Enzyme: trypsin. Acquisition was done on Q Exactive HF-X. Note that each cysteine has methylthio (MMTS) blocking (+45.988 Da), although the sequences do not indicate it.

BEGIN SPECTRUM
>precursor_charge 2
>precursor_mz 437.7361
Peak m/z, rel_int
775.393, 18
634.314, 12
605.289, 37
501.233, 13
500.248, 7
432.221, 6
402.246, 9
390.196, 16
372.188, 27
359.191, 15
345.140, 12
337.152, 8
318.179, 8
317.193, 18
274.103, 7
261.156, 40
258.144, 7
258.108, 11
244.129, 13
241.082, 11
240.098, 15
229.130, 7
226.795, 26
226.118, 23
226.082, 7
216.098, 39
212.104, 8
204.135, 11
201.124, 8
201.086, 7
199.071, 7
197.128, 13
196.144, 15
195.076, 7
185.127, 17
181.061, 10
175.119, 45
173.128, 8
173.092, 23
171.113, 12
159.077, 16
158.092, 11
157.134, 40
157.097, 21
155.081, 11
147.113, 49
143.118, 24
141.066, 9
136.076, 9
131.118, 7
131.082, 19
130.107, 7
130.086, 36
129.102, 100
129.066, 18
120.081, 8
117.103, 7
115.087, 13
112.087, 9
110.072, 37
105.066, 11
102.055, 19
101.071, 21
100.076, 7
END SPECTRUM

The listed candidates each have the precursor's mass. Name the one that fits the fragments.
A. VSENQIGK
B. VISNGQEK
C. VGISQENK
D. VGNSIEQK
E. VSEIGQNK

C

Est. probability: 99%
What each peak is: 147.113 y1; 261.156 y2; 390.196 y3; 605.289 y5; 775.393 y7; 157.097 b2; 130.086 y1-NH3; 244.129 y2-NH3; 372.188 y3-H2O; 500.248 y4-H2O; 501.233 y4-NH3; 129.102 a2; 258.144 GIS internal; 345.140 SQE internal; 101.071 immonium Q; 102.055 immonium E; 130.107 a2+i